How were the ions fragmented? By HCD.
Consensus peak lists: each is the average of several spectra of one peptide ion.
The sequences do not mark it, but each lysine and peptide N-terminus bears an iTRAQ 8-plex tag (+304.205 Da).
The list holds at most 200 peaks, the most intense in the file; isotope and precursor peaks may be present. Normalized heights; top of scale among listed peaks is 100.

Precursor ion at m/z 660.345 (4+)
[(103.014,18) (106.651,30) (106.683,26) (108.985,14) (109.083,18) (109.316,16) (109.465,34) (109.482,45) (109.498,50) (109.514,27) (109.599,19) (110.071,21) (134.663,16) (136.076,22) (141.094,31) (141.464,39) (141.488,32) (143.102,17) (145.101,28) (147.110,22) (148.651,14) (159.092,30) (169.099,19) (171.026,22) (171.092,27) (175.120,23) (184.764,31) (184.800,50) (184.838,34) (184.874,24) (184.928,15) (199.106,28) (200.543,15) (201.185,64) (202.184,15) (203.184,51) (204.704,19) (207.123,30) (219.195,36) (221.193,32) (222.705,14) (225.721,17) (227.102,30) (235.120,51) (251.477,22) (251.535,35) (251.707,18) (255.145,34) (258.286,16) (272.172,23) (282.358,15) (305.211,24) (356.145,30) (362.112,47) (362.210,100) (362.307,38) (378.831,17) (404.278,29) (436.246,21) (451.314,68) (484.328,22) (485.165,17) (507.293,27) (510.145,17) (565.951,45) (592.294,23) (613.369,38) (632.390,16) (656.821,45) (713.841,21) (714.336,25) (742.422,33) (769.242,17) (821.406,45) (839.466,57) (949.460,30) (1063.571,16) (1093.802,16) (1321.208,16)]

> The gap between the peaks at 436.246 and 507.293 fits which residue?
The difference is 71.047, which corresponds to alanine (A), residue mass 71.037.

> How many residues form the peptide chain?
Number of residues: 20.

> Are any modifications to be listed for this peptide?
Modifications to report: none.

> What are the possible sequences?
1) MAAQDQPHENLIFPEEVLPR, 99%

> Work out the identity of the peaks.
m/z 175.120: y1
m/z 272.172: y2
m/z 484.328: y4
m/z 613.369: y5
m/z 742.422: y6
m/z 839.466: y7
m/z 436.246: b1
m/z 507.293: b2
m/z 821.406: b5
m/z 949.460: b6
m/z 592.294: b8²⁺
m/z 656.821: b9²⁺
m/z 713.841: b10²⁺
m/z 255.145: y2-NH3
m/z 356.145: internal PEE
m/z 110.071: immonium H
m/z 305.211: whole tag
m/z 714.336: b10²⁺ M+1